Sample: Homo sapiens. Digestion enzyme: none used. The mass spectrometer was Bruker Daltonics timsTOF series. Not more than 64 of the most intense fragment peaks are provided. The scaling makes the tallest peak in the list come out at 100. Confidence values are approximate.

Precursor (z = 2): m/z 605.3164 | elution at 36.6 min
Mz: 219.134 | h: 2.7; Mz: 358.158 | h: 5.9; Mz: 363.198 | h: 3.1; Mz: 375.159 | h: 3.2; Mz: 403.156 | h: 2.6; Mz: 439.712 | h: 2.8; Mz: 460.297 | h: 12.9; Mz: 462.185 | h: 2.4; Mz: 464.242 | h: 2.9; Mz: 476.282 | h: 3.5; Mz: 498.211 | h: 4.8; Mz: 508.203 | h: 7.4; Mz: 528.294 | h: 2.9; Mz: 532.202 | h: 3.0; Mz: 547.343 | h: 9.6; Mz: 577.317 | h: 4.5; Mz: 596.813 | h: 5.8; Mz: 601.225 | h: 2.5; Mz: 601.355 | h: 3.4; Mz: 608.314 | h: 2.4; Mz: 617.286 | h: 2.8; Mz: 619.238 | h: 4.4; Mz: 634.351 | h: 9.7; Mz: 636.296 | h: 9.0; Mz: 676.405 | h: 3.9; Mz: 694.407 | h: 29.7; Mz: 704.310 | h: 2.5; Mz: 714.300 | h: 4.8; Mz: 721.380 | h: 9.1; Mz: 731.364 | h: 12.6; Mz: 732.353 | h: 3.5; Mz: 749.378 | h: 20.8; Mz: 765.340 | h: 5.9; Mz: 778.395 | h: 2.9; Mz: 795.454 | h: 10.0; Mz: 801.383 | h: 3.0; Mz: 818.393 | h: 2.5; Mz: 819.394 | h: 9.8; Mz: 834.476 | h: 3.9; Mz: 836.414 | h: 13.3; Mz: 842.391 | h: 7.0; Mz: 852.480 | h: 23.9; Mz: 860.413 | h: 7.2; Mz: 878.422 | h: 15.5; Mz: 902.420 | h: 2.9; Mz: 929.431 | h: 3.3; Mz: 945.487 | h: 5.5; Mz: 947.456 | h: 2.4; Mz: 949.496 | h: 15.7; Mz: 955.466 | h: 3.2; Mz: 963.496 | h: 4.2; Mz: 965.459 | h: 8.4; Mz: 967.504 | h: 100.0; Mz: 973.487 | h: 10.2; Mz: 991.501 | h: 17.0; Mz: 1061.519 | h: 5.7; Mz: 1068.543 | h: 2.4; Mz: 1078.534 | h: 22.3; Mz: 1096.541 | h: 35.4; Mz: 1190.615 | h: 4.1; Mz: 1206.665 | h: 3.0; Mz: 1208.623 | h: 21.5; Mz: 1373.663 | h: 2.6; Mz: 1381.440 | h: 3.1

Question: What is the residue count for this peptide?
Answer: 11 residues.

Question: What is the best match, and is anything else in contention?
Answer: IEDGTFSKLSL
Confidence in the match: high
Also possible: n/a

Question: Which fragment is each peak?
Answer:
m/z 219.134: y2
m/z 547.343: y5
m/z 694.407: y6
m/z 795.454: y7
m/z 852.480: y8
m/z 967.504: y9
m/z 1096.541: y10
m/z 358.158: b3
m/z 878.422: b8
m/z 439.712: b8++
m/z 991.501: b9
m/z 1078.534: b10
m/z 676.405: y6-H2O
m/z 834.476: y8-H2O
m/z 949.496: y9-H2O
m/z 498.211: b5-H2O
m/z 860.413: b8-H2O
m/z 973.487: b9-H2O
m/z 1061.519: b10-NH3
m/z 963.496: a9
m/z 363.198: int(FSK)
m/z 464.242: int(TFSK)
m/z 476.282: int(FSKL)

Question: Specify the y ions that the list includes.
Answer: y2, y5, y6, y7, y8, y9 and y10.